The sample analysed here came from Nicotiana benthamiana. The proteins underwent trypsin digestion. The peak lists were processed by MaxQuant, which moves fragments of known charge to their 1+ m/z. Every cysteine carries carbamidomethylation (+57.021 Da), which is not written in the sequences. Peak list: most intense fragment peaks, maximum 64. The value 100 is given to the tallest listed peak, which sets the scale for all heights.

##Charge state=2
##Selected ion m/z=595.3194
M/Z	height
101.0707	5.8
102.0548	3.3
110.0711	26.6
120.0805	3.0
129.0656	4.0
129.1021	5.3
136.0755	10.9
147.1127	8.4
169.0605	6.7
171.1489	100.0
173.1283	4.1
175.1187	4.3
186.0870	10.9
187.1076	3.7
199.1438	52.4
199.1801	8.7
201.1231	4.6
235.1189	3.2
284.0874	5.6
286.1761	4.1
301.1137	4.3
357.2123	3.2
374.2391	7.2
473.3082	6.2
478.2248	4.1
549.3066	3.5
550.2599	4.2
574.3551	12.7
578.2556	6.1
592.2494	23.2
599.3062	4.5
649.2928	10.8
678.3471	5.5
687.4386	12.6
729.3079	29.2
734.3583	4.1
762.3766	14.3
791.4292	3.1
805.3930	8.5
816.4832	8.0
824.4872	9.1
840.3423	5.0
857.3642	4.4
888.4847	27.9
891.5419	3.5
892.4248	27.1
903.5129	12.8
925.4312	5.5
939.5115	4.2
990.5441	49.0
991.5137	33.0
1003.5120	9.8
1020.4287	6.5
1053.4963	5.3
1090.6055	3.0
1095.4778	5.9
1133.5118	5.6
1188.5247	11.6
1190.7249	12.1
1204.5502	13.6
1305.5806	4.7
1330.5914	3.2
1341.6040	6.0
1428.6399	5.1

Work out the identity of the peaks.
Imm-E (102.0548), y1-H2O (129.1021), y1 (147.1127), a2 (171.1489), b2 (199.1438), int(VVS) (286.1761), int(VVSA) (357.2123), y6 (734.3583), y7 (805.3930), y8 (892.4248)

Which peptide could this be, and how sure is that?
{"VVVSAEELESK": "99%"}

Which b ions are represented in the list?
b2.

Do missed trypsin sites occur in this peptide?
None present.

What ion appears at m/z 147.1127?
m/z 147.1127, ion y1, the last residue (K), charge 1+.